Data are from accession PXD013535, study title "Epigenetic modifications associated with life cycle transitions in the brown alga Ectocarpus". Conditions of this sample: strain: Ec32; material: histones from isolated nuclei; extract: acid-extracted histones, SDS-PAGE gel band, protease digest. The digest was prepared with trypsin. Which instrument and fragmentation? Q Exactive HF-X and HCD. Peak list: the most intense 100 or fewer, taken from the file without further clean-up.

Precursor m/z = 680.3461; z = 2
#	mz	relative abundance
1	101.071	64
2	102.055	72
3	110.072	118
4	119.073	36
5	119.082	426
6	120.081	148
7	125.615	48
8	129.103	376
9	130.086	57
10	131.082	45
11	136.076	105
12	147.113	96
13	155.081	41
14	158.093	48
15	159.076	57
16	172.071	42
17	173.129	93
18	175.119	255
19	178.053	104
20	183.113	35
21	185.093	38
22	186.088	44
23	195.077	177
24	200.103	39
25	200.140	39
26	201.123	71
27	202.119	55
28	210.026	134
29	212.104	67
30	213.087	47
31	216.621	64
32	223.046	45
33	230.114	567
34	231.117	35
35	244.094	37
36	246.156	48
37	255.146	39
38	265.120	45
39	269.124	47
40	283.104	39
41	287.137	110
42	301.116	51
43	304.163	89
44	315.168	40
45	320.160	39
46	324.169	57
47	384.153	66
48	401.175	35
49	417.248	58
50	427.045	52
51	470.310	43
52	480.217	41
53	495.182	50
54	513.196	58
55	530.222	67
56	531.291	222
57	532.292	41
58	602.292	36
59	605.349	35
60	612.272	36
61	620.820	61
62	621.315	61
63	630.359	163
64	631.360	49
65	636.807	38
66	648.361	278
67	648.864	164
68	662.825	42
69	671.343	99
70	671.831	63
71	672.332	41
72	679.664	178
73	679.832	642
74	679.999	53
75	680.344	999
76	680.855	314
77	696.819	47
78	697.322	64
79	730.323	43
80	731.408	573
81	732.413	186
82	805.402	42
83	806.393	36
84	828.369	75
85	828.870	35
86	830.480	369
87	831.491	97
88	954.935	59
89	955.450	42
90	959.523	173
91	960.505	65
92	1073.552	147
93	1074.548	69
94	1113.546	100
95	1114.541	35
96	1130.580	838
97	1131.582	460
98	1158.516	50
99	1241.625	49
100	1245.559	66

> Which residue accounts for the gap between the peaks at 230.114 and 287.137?
The interval measures 57.023 and matches glycine (G), residue mass 57.021.

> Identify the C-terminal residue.
R = arginine.

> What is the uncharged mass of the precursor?
1358.678 Da [(m/z − 1.00728) × 2].

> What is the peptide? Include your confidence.
TQGNEVTVNIER
P(correct): 0.99

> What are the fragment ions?
101.071 is Q immonium | 102.055 is E immonium | 158.093 is y1-NH3 | 172.071 is int(GN) | 173.129 is int(VT-CO) | 175.119 is y1 | 183.113 is int(VT-H2O) | 186.088 is int(QG) | 201.123 is int(VT) | 202.119 is a2 | 212.104 is b2-H2O | 213.087 is b2-NH3 | 230.114 is b2 | 231.117 is b2 13C | 244.094 is int(NE) | 269.124 is b3-H2O | 283.104 is int(GNE-H2O) | 287.137 is b3 | 301.116 is int(GNE) | 304.163 is y2 | 315.168 is int(TVN) | 384.153 is b4-NH3 | 401.175 is b4 | 417.248 is y3 | 513.196 is b5-NH3 | 530.222 is b5 | 531.291 is y4 | 532.292 is y4 13C | 612.272 is b6-NH3 | 620.820 is y11-H2O 2+ | 630.359 is y5 | 631.360 is y5 13C | 671.343 is p-H2O 2+ | 671.831 is p-NH3 2+ | 672.332 is p-NH3 2+ 13C | 731.408 is y6 | 732.413 is y6 13C | 830.480 is y7 | 959.523 is y8 | 1073.552 is y9 | 1074.548 is y9 13C | 1113.546 is y10-NH3 | 1114.541 is y10-NH3 13C | 1130.580 is y10 | 1131.582 is y10 13C | 1241.625 is y11-NH3

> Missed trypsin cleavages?
No.

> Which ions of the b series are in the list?
b2, b3, b4 and b5.

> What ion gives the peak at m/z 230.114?
The identity of the m/z 230.114 peak is b2: the first 2 residues (TQ), charge 1+.